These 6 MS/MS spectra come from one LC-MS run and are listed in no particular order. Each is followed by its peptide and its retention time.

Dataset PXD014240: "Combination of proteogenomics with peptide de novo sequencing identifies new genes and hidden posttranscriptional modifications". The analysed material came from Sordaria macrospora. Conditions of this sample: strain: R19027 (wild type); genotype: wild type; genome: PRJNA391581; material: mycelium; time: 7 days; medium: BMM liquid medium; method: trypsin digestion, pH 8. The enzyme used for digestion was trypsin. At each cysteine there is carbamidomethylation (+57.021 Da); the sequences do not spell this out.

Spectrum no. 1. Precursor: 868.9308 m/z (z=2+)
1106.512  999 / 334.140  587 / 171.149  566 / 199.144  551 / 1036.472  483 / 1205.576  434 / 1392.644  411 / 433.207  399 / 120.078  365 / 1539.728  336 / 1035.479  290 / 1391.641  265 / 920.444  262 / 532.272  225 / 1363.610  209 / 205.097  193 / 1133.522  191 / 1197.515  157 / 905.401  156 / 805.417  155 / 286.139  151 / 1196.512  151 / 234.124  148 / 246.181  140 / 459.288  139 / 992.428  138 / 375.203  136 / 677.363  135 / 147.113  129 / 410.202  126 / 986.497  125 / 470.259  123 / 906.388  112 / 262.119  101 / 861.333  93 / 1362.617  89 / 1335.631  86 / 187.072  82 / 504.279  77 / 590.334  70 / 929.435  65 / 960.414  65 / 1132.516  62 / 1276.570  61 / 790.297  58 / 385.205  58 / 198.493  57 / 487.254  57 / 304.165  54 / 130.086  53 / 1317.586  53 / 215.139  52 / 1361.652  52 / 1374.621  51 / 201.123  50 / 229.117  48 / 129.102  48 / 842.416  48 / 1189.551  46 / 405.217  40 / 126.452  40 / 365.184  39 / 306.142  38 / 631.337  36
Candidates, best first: {"VVFGEVADDQSMNVVK": "confident"}
Interpreted peaks: [(120.078, "imm F"), (129.102, "y_1-H2O"), (130.086, "y_1-NH3"), (147.113, "y_1"), (171.149, "a_2"), (187.072, "internal GE"), (199.144, "b_2"), (201.123, "internal EV-CO"), (205.097, "internal FG"), (229.117, "internal EV"), (246.181, "y_2"), (286.139, "internal GEV"), (304.165, "internal VFG"), (334.140, "internal FGE"), (433.207, "internal VFGE"), (459.288, "y_4"), (504.279, "a_5"), (532.272, "b_5"), (590.334, "y_5"), (631.337, "b_6"), (677.363, "y_6"), (805.417, "y_7"), (920.444, "y_8"), (1035.479, "y_9"), (1106.512, "y_10"), (1205.576, "y_11"), (1317.586, "y_12-NH3"), (1374.621, "b_13-H2O"), (1391.641, "y_13"), (1392.644, "y_13 isotope")]
Elution time: 55.4 minutes

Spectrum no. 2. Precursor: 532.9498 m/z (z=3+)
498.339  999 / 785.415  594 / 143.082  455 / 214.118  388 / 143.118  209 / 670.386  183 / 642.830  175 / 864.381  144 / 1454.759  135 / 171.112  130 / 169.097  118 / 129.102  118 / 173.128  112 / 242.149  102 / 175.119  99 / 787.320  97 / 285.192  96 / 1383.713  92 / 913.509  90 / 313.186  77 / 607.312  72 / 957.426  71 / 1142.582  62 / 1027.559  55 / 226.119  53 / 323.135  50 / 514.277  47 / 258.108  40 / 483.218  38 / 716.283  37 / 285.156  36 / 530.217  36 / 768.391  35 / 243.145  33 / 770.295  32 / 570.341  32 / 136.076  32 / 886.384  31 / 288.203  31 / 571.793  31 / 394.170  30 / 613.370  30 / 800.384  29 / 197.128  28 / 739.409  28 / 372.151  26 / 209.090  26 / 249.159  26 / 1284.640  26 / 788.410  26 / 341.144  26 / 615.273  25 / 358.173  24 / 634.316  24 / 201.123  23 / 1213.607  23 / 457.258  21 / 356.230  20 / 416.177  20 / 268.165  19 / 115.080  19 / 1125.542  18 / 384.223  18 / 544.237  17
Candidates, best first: {"AAAVAADNKN[Deamidated]GDPILR": "confident"}
Interpreted peaks: [(143.082, "b_2"), (143.118, "internal AV-CO"), (171.112, "internal AV"), (175.119, "y_1"), (214.118, "b_3"), (242.149, "internal AAV"), (243.145, "internal NK"), (258.108, "internal AAD"), (285.192, "a_4"), (288.203, "y_2"), (313.186, "b_4"), (356.230, "a_5"), (358.173, "internal DNK"), (372.151, "internal AADN"), (384.223, "b_5"), (416.177, "internal KN[Deamidated]GD"), (457.258, "y_8 2+"), (498.339, "y_4"), (514.277, "y_9 2+"), (571.793, "y_10 2+"), (607.312, "y_11 2+"), (613.370, "y_5"), (634.316, "y_12-NH3 2+"), (642.830, "y_12 2+"), (670.386, "y_6"), (768.391, "y_7-NH3"), (785.415, "y_7"), (913.509, "y_8"), (1027.559, "y_9"), (1125.542, "y_10-NH3"), (1142.582, "y_10"), (1213.607, "y_11"), (1284.640, "y_12"), (1383.713, "y_13"), (1454.759, "y_14")]
Elution time: 25.8 minutes

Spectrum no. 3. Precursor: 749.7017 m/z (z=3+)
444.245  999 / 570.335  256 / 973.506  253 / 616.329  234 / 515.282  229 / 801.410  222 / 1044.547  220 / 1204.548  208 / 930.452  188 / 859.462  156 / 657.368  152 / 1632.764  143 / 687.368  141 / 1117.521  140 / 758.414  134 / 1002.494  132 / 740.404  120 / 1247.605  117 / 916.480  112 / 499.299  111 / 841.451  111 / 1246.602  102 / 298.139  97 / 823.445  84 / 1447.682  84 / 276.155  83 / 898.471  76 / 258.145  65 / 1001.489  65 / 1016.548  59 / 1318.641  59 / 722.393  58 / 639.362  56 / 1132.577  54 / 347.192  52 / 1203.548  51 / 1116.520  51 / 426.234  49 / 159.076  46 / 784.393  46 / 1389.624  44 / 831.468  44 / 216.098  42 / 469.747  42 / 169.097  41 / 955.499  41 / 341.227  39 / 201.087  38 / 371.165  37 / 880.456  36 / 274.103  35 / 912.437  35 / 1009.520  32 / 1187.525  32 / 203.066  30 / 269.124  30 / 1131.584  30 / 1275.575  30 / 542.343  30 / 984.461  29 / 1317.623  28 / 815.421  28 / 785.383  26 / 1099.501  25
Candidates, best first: {"RALSAASTTGGASDAENATAPAEK": "confident"}
Interpreted peaks: [(159.076, "internal SA"), (169.097, "internal AP"), (201.087, "internal AE"), (203.066, "internal SD"), (216.098, "internal TGG"), (258.145, "y_5 2+"), (274.103, "internal ASD"), (276.155, "y_2"), (298.139, "internal PAE"), (341.227, "b_3"), (347.192, "y_3"), (426.234, "y_4-H2O"), (444.245, "y_4"), (499.299, "b_5"), (515.282, "y_5"), (542.343, "a_6"), (570.335, "b_6"), (616.329, "y_6"), (639.362, "b_7-H2O"), (657.368, "b_7"), (687.368, "y_7"), (740.404, "b_8-H2O"), (758.414, "b_8"), (801.410, "y_8"), (831.468, "a_9"), (841.451, "b_9-H2O"), (859.462, "b_9"), (898.471, "b_10-H2O"), (912.437, "y_9-H2O"), (916.480, "b_10"), (930.452, "y_9"), (955.499, "b_11-H2O"), (973.506, "b_11"), (984.461, "y_10-NH3"), (1001.489, "y_10"), (1016.548, "a_12"), (1044.547, "b_12"), (1116.520, "y_11"), (1131.584, "b_13"), (1203.548, "y_12"), (1246.602, "b_14"), (1247.605, "b_14 isotope")]
Elution time: 17.7 minutes

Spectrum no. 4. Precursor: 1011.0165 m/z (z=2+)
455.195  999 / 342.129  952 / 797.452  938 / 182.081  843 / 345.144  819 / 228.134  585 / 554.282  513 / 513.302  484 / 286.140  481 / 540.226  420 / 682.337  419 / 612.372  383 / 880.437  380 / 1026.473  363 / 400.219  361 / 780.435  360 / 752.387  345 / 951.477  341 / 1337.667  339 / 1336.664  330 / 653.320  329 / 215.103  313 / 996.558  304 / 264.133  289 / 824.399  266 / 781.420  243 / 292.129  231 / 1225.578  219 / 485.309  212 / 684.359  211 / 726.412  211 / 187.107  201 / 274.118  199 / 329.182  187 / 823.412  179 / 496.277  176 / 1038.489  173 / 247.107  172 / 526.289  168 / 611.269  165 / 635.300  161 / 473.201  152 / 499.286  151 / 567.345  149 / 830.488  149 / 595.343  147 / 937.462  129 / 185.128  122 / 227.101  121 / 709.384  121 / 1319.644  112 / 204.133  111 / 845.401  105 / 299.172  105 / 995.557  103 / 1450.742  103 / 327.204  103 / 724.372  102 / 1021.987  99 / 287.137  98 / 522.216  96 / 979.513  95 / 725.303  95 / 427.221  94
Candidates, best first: {"LATNLVNAPTPEDLVQYY": "confident"}
Interpreted peaks: [(182.081, "y_1"), (185.128, "b_2"), (327.204, "internal NLV"), (329.182, "internal TNL"), (342.129, "internal PED"), (345.144, "y_2"), (400.219, "b_4"), (473.201, "y_3"), (485.309, "a_5"), (496.277, "b_5-NH3"), (513.302, "b_5"), (540.226, "internal PTPED"), (554.282, "internal PEDLV"), (595.343, "b_6-NH3"), (612.372, "b_6"), (682.337, "internal PEDLVQ"), (709.384, "b_7-NH3"), (726.412, "b_7"), (797.452, "b_8"), (995.557, "b_10"), (1026.473, "y_8"), (1319.644, "b_13-NH3"), (1336.664, "b_13"), (1337.667, "b_13 isotope")]
Elution time: 94.0 minutes

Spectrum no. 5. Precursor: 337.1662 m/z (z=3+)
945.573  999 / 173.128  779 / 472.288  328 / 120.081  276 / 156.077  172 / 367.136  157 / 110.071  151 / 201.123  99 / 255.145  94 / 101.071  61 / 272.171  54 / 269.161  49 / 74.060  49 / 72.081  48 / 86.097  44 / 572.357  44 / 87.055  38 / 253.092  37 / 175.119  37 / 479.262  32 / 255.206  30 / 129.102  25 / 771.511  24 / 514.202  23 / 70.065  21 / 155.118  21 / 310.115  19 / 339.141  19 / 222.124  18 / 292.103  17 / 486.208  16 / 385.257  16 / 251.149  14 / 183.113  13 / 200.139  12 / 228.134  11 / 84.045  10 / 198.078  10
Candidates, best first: {"HDGGFNIIH": "confident"}
Interpreted peaks: [(86.097, "imm L/I"), (87.055, "imm N"), (110.071, "imm H"), (120.081, "imm F"), (156.077, "y_1"), (251.149, "y_2-H2O"), (253.092, "b_2"), (269.161, "y_2"), (292.103, "b_3-H2O"), (310.115, "b_3"), (339.141, "a_4"), (367.136, "b_4"), (479.262, "y_4-NH3"), (486.208, "a_5"), (514.202, "b_5")]
Elution time: 27.5 minutes

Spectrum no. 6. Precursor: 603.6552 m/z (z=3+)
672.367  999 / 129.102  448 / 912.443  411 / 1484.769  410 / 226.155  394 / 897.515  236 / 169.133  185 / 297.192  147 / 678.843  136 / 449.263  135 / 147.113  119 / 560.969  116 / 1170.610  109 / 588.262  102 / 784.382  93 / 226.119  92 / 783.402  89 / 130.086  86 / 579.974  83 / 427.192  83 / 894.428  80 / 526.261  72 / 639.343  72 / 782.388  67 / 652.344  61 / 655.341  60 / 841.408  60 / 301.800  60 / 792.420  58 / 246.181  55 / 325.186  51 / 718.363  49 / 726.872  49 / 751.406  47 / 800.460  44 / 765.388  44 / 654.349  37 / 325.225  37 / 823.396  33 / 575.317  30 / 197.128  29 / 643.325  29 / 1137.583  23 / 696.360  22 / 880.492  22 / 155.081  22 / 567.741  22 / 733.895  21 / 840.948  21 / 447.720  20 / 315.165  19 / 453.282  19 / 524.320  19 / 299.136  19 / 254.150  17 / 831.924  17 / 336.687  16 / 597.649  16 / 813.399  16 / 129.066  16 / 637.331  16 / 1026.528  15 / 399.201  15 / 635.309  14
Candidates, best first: {"AGPVKADGSEPKPSNQVK": "confident"}
Interpreted peaks: [(129.066, "b_2"), (129.102, "y_1-H2O"), (130.086, "y_1-NH3"), (147.113, "y_1"), (155.081, "internal GP"), (169.133, "internal PV-CO"), (197.128, "internal PV"), (226.119, "b_3"), (226.155, "internal PK"), (246.181, "y_2"), (254.150, "b_6-NH3 2+"), (297.192, "a_4"), (299.136, "internal PSN"), (315.165, "internal KAD"), (325.186, "b_4"), (325.225, "internal PVK"), (336.687, "y_6 2+"), (427.192, "internal PSNQ"), (447.720, "b_10-H2O 2+"), (449.263, "y_8 2+"), (453.282, "b_5"), (524.320, "b_6"), (526.261, "internal PSNQV"), (560.969, "y_16 3+"), (575.317, "y_5"), (579.974, "y_17 3+"), (597.649, "precursor-H2O 3+"), (639.343, "b_7"), (643.325, "y_12 2+"), (652.344, "internal PKPSNQ"), (654.349, "y_6-H2O"), (655.341, "y_6-NH3"), (672.367, "y_6"), (678.843, "y_13 2+"), (696.360, "b_8"), (718.363, "b_15 2+"), (765.388, "b_9-H2O"), (782.388, "b_16 2+"), (783.402, "b_9"), (792.420, "y_15 2+"), (800.460, "y_7"), (831.924, "b_17 2+"), (840.948, "y_16 2+"), (880.492, "y_8-NH3"), (894.428, "b_10-H2O"), (897.515, "y_8"), (912.443, "b_10"), (1137.583, "b_12"), (1170.610, "y_11"), (1484.769, "y_14")]
Elution time: 6.1 minutes